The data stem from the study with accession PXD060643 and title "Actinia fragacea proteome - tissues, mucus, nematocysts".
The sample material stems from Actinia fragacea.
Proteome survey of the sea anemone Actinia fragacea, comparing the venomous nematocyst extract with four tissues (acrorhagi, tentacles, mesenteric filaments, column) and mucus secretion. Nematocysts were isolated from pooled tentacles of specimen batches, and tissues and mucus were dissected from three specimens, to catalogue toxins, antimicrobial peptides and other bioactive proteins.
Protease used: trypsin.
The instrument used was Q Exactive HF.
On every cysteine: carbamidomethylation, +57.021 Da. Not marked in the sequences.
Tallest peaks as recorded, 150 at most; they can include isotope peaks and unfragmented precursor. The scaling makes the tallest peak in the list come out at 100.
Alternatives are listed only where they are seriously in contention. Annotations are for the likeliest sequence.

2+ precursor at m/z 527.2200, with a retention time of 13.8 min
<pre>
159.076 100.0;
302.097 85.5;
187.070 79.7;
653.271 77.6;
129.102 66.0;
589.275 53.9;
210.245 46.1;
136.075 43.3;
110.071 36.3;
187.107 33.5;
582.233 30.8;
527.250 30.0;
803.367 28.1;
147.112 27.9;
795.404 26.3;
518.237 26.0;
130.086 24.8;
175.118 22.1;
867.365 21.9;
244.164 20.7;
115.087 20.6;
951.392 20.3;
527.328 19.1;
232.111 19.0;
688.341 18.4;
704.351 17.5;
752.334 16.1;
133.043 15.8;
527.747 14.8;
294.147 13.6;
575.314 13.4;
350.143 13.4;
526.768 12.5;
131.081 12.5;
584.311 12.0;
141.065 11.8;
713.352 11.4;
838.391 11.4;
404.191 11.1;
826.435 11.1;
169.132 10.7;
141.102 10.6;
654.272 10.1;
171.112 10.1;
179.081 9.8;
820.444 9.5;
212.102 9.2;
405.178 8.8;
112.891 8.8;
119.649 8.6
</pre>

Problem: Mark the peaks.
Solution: y(1) +K at 147.112, y(2) +M[Oxidation] at 294.147, y(4) +CQ at 582.233, y(5) +A at 653.271, y(6) +V at 752.334, y(7) +D at 867.365, b(2) +DA at 187.070, b(3) +D at 302.097, y(1)-H2O at 129.102, y(1)-NH3 at 130.086, y(3)-H2O at 404.191, y(3)-NH3 at 405.178, y(4)-CH4SO at 518.237, y(5)-CH4SO at 589.275, y(6)-CH4SO at 688.341, y(7)-CH4SO at 803.367, a(2) at 159.076, internal-VA at 171.112, C(cam) immonium at 133.043, y(5) isotope at 654.272

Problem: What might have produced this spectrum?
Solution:
  DADVACQM[Oxidation]K | 99%